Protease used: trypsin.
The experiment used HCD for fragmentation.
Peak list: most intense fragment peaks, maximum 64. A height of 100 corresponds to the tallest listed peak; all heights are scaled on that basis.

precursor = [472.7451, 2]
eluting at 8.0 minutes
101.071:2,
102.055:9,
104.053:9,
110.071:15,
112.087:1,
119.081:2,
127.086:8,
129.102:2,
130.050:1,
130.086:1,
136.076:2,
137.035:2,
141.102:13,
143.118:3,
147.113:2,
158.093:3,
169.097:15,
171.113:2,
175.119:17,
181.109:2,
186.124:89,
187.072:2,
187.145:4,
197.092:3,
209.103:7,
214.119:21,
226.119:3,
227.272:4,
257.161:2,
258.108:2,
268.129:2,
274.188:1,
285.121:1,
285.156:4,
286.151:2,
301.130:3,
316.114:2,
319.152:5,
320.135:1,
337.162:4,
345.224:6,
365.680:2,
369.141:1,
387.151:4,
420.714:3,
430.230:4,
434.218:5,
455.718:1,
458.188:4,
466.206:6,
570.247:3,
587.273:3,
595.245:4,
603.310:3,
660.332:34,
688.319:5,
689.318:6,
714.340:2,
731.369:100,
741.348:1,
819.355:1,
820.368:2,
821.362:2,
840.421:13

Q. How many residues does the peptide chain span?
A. It has 9 residues.

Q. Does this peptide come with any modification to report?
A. None to report.

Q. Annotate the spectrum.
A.
- 175.119: y1 +R
- 274.188: y2 +V
- 345.224: y3 +A
- 603.310: y5 +EE
- 660.332: y6 +G
- 731.369: y7 +A
- 214.119: b2 +NV
- 285.156: b3 +A
- 158.093: y1-NH3
- 714.340: y7-NH3
- 197.092: b2-NH3
- 268.129: b3-NH3
- 186.124: a2
- 257.161: a3
- 143.118: internal VA-CO
- 171.113: internal VA
- 187.072: internal GE
- 258.108: internal AGE
- 316.114: internal GEE
- 387.151: internal AGEE
- 102.055: imm(E)
- 112.087: imm(R-NH3)

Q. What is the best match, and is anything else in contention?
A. NVAGEEAVR
Confidence: almost certain

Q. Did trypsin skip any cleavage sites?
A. Missed cleavages: none.

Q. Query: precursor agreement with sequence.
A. +3.5 ppm, based on a calculated m/z of 472.7434.

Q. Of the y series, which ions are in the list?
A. y1, y2, y3, y5, y6 and y7.

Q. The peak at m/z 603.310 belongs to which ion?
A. The peak at m/z 603.310 is y5: the last 5 residues (EEAVR), charge 1+.